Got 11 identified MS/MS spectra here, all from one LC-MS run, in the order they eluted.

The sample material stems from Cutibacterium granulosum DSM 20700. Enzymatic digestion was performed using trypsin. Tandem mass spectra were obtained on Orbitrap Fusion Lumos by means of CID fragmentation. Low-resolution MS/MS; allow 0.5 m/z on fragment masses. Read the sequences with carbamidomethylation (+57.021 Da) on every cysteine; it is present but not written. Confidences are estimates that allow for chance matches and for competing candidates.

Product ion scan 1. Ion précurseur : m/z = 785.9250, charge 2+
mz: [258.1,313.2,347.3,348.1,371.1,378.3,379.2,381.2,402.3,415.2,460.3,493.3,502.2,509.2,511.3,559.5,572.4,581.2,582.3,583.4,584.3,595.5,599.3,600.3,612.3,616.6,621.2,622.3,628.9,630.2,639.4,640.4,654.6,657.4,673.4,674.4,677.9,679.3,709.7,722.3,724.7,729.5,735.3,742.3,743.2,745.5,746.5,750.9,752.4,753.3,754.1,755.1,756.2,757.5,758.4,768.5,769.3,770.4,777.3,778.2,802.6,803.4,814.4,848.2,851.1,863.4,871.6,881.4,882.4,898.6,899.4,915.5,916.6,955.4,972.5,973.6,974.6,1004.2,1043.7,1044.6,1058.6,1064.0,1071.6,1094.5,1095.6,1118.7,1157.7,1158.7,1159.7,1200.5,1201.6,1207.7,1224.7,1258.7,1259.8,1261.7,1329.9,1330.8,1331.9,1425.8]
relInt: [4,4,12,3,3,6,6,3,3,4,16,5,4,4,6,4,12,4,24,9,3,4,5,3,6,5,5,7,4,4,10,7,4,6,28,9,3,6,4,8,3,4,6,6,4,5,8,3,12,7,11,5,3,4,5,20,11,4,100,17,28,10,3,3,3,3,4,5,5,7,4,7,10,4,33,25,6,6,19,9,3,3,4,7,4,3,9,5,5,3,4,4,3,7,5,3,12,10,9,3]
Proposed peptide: QIATNAGLEGGVIAEK
ID confidence: very high
Mass error: -0.5 ppm
Bonds covered: 12 of 15
Stretches of unproven order: Q1-I2, A14-K16
Matched peaks:
  777.3 precursor-H2O(2+)
  972.5 y10
  673.4 y7
  802.6 y8
  973.6 y10 M+1
  582.3 b6-NH3
  1043.7 y11
  460.3 y4
  347.3 y3
  752.4 b8-NH3
  1329.9 y14
  639.4 b7-NH3
  803.4 y8 M+1
  1330.8 y14 M+1
  1157.7 y12
  1044.6 y11 M+1
  674.4 y7 M+1
  583.4 b6-NH3 M+1
  915.5 y9
  1094.5 b12-NH3
  1258.7 y13
  753.3 b8-NH3 M+1
  511.3 b5-NH3
  1158.7 y12 M+1
  616.6 y6
  1259.8 y13 M+1
  881.4 b9-NH3
  1207.7 b13-NH3
  559.5 y5
  1095.6 b12-NH3 M+1
  313.2 b3
  1224.7 b13

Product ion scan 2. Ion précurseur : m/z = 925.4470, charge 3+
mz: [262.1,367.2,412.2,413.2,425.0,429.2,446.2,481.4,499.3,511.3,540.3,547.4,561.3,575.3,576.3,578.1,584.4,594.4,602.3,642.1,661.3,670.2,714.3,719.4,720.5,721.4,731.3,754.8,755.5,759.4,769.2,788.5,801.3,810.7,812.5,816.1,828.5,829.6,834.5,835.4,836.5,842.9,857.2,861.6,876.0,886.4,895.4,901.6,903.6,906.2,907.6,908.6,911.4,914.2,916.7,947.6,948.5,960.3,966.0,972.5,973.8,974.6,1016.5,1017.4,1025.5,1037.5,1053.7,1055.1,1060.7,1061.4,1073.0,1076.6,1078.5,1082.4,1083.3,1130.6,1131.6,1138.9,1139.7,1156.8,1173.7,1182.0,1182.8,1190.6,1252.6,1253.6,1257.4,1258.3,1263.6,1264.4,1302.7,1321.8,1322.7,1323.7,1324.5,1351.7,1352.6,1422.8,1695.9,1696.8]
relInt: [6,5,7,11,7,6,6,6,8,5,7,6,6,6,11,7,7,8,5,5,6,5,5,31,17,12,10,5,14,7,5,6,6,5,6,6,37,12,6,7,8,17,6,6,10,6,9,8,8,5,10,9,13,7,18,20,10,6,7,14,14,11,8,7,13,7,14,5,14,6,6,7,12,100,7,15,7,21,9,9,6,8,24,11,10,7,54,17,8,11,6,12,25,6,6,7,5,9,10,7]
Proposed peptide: TFYSIGGGFVVEHGEDNHPAIVADSR
ID confidence: very high
Mass error: +3.4 ppm
Bonds covered: 10 of 25
Stretches of unproven order: T1-F2, G7-D16, N17-H18, A20-I21, V22-D24, S25-R26
Matched peaks:
  1082.4 y21(2+)
  1257.4 b24(2+) or b12
  828.5 y8
  1138.9 y22(2+)
  947.6 y9-H2O
  842.9 y24(3+)
  973.8 b18(2+)
  1053.7 y20(2+)
  829.6 y8 M+1
  1190.6 b23-H2O(2+)
  1695.9 b16
  731.3 y7
  948.5 y9-H2O M+1
  1182.0 y23(2+)
  499.3 b4
  1263.6 y24(2+)
  1696.8 b16 M+1
  412.2 b3
  540.3 y10(2+)
  547.4 y5
  262.1 y2

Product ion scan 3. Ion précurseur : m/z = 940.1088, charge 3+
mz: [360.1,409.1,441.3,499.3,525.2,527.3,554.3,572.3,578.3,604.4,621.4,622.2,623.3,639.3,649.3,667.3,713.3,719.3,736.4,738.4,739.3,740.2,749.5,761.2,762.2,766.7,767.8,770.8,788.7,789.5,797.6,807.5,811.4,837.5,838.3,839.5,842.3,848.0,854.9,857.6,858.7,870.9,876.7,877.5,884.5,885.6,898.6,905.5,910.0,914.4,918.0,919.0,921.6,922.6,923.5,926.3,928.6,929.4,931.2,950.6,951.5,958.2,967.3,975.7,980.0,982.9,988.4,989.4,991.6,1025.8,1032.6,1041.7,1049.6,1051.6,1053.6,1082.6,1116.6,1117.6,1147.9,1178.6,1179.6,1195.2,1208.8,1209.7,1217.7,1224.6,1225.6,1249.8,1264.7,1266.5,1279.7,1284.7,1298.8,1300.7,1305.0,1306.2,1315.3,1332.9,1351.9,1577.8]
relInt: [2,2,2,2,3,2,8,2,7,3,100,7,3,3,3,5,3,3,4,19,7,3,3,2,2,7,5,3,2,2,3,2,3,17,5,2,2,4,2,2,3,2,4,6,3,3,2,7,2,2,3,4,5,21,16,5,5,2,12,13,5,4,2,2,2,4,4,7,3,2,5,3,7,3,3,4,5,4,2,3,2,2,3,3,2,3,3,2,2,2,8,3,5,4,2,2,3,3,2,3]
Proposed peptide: QYHLVEYHGDPEATEVLVCMGSGAR
ID confidence: high
Mass error: +6.9 ppm
Bonds covered: 8 of 24
Stretches of unproven order: Q1-D10, P11-A13, M20-R25
Matched peaks:
  621.4 b10(2+)
  738.4 y7
  837.5 y8
  950.6 y9
  1279.7 y12
  1049.6 y10
  578.3 y6
  739.3 y7 M+1
  838.3 y8 M+1
  951.5 y9 M+1
  1224.6 b10-H2O
  1053.6 b8-NH3
  1178.6 y11
  1179.6 y11 M+1

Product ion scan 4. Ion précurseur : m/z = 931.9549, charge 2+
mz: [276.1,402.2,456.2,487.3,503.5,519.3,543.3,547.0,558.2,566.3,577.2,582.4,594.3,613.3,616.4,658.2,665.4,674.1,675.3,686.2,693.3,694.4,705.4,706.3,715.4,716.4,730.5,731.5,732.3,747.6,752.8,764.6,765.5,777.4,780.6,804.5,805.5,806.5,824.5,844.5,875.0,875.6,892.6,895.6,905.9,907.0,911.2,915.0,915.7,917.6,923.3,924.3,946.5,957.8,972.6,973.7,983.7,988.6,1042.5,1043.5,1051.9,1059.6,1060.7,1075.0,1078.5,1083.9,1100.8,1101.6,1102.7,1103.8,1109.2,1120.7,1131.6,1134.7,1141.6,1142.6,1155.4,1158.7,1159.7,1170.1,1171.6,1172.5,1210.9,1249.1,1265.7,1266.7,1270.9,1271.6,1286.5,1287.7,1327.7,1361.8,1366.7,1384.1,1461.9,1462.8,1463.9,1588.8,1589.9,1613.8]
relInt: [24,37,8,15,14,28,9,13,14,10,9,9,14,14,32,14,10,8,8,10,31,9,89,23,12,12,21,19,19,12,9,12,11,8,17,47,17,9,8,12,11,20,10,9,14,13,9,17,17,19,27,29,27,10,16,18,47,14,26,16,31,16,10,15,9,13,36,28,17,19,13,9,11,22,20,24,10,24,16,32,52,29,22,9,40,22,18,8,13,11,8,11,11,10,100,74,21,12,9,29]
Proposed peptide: NTGEPVYNAIVWQDTR
ID confidence: very high
Mass error: -0.3 ppm
Bonds covered: 10 of 15
Stretches of unproven order: G3-E4, P5-V6, Y7-N8, Q13-D14, T15-R16
Matched peaks:
  1461.9 y12
  705.4 y5
  1462.8 y12 M+1
  804.5 y6
  1265.7 y10
  402.2 b4
  519.3 y4
  923.3 precursor-H2O(2+)
  946.5 b9
  1158.7 b11
  276.1 y2
  706.3 y5 M+1
  1266.7 y10 M+1
  1141.6 b11-NH3
  917.6 y7
  805.5 y6 M+1
  1059.6 b10
  1159.7 b11 M+1
  988.6 y8
  875.0 y15(2+)
  1060.7 b10 M+1
  824.5 y14(2+)
  1327.7 b12-NH3
  674.1 y11-H2O(2+)

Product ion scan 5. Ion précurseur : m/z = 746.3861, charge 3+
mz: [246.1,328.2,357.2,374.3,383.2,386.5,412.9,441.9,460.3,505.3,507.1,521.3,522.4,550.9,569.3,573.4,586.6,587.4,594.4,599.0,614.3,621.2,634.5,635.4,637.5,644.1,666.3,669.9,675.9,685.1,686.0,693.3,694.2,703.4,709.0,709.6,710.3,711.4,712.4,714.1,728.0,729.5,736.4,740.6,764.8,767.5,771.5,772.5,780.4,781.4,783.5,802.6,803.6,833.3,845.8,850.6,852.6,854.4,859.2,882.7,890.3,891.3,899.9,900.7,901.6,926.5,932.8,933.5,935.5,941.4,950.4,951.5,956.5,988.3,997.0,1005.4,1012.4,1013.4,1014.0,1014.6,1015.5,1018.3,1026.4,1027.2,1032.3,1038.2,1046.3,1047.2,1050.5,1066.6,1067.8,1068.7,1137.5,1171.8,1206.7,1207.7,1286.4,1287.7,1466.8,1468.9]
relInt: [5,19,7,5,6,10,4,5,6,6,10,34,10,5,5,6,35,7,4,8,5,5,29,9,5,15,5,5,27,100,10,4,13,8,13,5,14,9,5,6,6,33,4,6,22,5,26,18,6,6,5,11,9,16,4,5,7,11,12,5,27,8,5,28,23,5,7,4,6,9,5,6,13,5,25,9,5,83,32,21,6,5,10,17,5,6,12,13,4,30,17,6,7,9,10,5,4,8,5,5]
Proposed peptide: IVDMNHAAVDASLEHLFQVK
ID confidence: very high
Mass error: +2.4 ppm
Bonds covered: 18 of 19
Stretches of unproven order: S12-L13
Matched peaks:
  1013.4 y18(2+)
  586.6 y10(2+)
  521.3 y4
  1066.6 b10
  634.5 y5
  900.7 y7
  675.9 y18(3+)
  890.3 y16(2+)
  771.5 y6
  997.0 b18(2+)
  764.8 y14(2+)
  328.2 b3
  1067.8 b10 M+1
  833.3 y15(2+)
  644.1 y11(2+)
  710.3 b6
  709.0 y19(3+)
  1046.3 b19(2+)
  859.2 b16(2+)
  802.6 b15(2+)
  386.5 y6(2+)
  522.4 y4 M+1
  635.4 y5 M+1
  1171.8 y10
  852.6 b8
  1137.5 b11
  357.2 y3-NH3
  951.5 b9
  573.4 b5
  781.4 b7
  1466.8 b14
  550.9 y9(2+)
  569.3 b11(2+)
  374.3 y3

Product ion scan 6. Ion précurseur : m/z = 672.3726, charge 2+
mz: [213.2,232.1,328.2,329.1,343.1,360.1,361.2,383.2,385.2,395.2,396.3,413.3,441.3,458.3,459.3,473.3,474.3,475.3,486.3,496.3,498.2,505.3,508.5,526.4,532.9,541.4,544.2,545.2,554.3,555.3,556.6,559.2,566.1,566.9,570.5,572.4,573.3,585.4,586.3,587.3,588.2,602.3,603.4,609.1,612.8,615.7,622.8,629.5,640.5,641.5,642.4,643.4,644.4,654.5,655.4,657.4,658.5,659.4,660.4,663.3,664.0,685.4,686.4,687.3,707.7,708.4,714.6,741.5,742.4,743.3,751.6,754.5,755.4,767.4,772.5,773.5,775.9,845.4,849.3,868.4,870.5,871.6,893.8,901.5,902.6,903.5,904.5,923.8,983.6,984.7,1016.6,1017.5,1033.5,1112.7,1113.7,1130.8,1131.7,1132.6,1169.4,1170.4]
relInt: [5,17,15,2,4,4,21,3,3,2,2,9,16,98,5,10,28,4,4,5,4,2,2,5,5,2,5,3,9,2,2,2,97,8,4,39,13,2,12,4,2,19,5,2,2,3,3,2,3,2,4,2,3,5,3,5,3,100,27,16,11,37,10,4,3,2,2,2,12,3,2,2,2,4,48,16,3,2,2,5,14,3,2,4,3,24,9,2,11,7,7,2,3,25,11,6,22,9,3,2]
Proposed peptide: IVDLMIGQLEGR
ID confidence: very high
Mass error: +2.1 ppm
Bonds covered: 9 of 11
Stretches of unproven order: I1-V2, G11-R12
Matched peaks:
  659.4 y6
  566.1 y10(2+)
  772.5 y7
  572.4 b5
  685.4 b6
  474.3 y4
  660.4 y6 M+1
  1112.7 b10
  903.5 y8
  1131.7 y10
  361.2 y3
  602.3 y5
  232.1 y2
  663.3 precursor-H2O(2+)
  773.5 y7 M+1
  441.3 b4
  328.2 b3
  870.5 b8
  573.3 b5 M+1
  742.4 b7
  983.6 b9
  1113.7 b10 M+1
  686.4 b6 M+1
  1132.6 y10 M+1
  904.5 y8 M+1
  554.3 b5-H2O
  413.3 a4
  1016.6 y9
  984.7 b9 M+1
  213.2 b2
  603.4 y5 M+1
  642.4 y6-NH3
  475.3 y4 M+1
  743.3 b7 M+1
  871.6 b8 M+1
  1017.5 y9 M+1
  754.5 y7-H2O

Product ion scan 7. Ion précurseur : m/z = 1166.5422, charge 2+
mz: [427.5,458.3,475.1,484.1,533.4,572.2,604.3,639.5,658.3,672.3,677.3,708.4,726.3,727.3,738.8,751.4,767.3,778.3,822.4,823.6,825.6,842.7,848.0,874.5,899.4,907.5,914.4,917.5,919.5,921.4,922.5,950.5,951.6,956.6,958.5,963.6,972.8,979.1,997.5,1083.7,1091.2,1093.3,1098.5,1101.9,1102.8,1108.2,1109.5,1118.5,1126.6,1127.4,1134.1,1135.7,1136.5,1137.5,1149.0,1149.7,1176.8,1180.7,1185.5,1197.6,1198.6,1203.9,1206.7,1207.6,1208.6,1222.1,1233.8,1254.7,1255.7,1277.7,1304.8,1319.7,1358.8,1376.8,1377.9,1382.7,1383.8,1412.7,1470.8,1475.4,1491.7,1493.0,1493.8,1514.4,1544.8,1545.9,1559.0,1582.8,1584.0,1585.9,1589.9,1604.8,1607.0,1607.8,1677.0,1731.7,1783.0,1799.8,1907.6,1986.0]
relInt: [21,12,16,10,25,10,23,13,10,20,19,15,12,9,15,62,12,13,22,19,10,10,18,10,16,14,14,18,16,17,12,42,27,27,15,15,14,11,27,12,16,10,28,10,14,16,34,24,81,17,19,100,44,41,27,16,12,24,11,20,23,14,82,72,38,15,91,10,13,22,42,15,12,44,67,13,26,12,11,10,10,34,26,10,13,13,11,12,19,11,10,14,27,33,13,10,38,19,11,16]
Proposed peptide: YAFNMVDDGIAGQQAFAGEATR
ID confidence: very high
Mass error: +4.7 ppm
Bonds covered: 13 of 21
Stretches of unproven order: Y1-V6, G18-E19, A20-R22
Matched peaks:
  1135.7 y11
  1206.7 y12
  1126.6 b10
  1207.6 y12 M+1
  751.4 y7
  1136.5 y11 M+1
  1376.8 y14
  950.5 y9
  1109.5 b10-NH3
  1607.8 y16 M+1
  1098.5 a10
  956.6 b8
  1607.0 y16
  951.6 y9 M+1
  533.4 y5
  1180.7 b11-NH3
  604.3 y6
  822.4 y8
  1197.6 b11
  1799.8 b17
  1986.0 b19
  708.4 b6-H2O
  1319.7 y13
  1382.7 b13
  1358.8 y14-H2O
  726.3 b6
  1589.9 y16-NH3
  1254.7 b12
  1491.7 y15

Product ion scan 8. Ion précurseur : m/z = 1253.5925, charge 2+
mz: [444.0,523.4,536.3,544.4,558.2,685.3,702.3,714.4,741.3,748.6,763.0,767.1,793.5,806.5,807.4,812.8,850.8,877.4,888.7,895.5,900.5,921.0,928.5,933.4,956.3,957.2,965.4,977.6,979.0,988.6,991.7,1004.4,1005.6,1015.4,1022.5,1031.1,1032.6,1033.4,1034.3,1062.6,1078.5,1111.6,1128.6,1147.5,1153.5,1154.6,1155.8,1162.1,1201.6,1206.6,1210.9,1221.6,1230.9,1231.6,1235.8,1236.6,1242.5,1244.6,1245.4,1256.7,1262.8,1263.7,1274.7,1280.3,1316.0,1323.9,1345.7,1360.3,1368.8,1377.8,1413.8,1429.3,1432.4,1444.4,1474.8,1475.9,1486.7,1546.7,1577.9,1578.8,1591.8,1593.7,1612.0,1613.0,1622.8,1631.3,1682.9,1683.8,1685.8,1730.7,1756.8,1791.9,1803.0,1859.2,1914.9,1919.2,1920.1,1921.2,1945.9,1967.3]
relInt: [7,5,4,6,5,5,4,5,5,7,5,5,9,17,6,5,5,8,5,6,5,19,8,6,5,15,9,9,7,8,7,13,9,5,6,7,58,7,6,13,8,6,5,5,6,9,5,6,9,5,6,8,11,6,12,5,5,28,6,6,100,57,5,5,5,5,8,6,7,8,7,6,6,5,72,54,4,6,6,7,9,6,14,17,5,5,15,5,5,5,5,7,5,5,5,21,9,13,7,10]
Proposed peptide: VYESDMVAHPDPSTFQMLPWR
ID confidence: high
Mass error: +9.9 ppm
Bonds covered: 8 of 20
Stretches of unproven order: V1-D5, M6-V7, P12-S13, F15-R21
Matched peaks:
  1262.8 y10
  1474.8 y12
  1032.6 b9
  1263.7 y10 M+1
  1475.9 y12 M+1
  806.5 b7-H2O or y13(2+)
  1613.0 y13 M+1
  1682.9 y14
  957.2 y16(2+)
  1612.0 y13
  1004.4 a9
  977.6 y7
  1078.5 y8
  877.4 b8-H2O
  1377.8 y11
  1033.4 b9 M+1
  895.5 b8
  1111.6 b10-H2O
  1683.8 y14 M+1

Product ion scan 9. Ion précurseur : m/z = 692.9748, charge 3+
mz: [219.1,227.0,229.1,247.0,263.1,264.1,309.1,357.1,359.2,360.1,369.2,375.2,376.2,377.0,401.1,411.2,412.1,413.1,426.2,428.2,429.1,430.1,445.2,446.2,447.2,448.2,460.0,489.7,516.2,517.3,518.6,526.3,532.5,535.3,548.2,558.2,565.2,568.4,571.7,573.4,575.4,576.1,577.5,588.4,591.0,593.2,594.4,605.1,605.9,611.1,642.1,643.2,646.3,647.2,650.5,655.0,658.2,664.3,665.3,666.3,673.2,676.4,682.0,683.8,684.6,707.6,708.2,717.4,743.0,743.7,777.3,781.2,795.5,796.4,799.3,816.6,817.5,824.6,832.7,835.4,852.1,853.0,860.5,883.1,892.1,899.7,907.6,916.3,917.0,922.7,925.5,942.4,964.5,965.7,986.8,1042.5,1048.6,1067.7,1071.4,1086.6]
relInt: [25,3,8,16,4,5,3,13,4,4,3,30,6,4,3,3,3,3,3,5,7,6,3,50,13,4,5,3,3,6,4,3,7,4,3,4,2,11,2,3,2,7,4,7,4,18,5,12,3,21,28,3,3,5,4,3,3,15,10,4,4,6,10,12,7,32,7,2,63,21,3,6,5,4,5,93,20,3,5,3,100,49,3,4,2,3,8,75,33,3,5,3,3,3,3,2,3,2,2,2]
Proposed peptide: DMQAFAMFASDLDDTSRR
ID confidence: very high
Mass error: -0.7 ppm
Bonds covered: 7 of 17
Stretches of unproven order: D1-M2, A9-R18
Matched peaks:
  852.1 y15(2+)
  816.6 y14(2+)
  916.3 y16(2+)
  743.0 y13(2+)
  446.2 b4
  707.6 y12(2+)
  375.2 b3
  642.1 y11(2+)
  219.1 a2
  611.1 y16(3+)
  593.2 b5
  247.0 b2
  664.3 b6
  447.2 b4 M+1
  357.1 b3-H2O
  568.4 y10(2+)
  229.1 b2-H2O
  429.1 b4-NH3
  376.2 b3 M+1
  647.2 b6-NH3
  594.4 b5 M+1
  942.4 b8
  777.3 b7-H2O
  646.3 b6-H2O

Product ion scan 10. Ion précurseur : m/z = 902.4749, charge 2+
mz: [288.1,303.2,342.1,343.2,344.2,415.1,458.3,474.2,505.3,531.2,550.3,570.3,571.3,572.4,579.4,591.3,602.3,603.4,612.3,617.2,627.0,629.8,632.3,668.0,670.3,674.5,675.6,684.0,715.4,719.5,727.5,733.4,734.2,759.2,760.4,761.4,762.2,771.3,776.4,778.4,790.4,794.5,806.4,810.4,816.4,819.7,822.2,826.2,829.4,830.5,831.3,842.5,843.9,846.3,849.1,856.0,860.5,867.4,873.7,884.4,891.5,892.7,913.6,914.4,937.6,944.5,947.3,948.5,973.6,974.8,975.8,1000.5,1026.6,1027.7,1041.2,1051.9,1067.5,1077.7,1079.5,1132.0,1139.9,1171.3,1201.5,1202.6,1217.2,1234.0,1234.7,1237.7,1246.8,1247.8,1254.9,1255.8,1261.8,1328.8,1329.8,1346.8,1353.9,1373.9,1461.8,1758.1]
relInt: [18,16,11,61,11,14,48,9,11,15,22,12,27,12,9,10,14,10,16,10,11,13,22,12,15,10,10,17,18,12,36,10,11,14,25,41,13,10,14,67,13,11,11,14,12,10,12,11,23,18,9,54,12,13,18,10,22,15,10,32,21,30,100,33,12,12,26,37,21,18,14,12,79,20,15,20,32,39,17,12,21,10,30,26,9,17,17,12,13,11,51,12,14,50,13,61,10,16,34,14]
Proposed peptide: TGEYVDLIADGVIDPVK
ID confidence: very high
Mass error: +2.8 ppm
Bonds covered: 11 of 16
Stretches of unproven order: T1-E3, D6-L7, P15-K17
Matched peaks:
  913.6 y9
  1026.6 y10
  778.4 b7
  1346.8 b13
  343.2 y3
  842.5 y8
  1254.9 y12
  1328.8 b13-H2O
  458.3 y4
  1077.7 b10
  727.5 y7
  1461.8 b14
  914.4 y9 M+1
  571.3 y5
  760.4 b7-H2O
  550.3 b5
  891.5 b8
  1027.7 y10 M+1
  288.1 b3
  670.3 y6
  1329.8 b13-H2O M+1
  1237.7 y12-NH3
  572.4 y5 M+1
  1255.8 y12 M+1
  944.5 b9-H2O
  1353.9 y13

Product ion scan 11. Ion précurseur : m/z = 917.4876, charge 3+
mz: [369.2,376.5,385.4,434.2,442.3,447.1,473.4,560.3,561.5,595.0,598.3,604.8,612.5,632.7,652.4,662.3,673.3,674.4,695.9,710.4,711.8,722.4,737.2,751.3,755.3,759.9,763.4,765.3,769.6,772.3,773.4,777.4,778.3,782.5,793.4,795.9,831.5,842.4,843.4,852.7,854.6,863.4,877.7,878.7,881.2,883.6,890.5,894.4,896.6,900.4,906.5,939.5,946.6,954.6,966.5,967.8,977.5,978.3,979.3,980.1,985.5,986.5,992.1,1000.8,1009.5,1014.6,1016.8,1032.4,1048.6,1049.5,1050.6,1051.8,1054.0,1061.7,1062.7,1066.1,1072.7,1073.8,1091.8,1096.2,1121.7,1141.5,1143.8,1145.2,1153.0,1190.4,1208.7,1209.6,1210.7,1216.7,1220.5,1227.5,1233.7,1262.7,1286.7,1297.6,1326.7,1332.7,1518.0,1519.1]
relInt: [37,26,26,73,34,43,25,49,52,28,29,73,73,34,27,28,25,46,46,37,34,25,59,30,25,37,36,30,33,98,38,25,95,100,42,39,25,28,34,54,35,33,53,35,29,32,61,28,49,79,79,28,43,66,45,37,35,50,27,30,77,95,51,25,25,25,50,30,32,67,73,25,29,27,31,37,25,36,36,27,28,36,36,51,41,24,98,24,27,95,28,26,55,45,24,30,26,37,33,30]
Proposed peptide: IEGQAIGIIANQPLVNAGTLDIDASEK
ID confidence: high
Mass error: -3.2 ppm
Bonds covered: 11 of 26
Stretches of unproven order: I1-I6, G7-I8, I9-A10, N11-Q12, P13-L14, N16-A17, G18-T19, I22-D23, A24-K27
Matched peaks:
  782.5 b8
  1208.7 b12
  612.5 b6
  434.2 y4
  890.5 y8
  1233.7 y12
  966.5 b10
  1332.7 y13
  1048.6 y10
  1062.7 b11-H2O
  662.3 y6
  652.4 b7-NH3
  777.4 y7
  1209.6 b12 M+1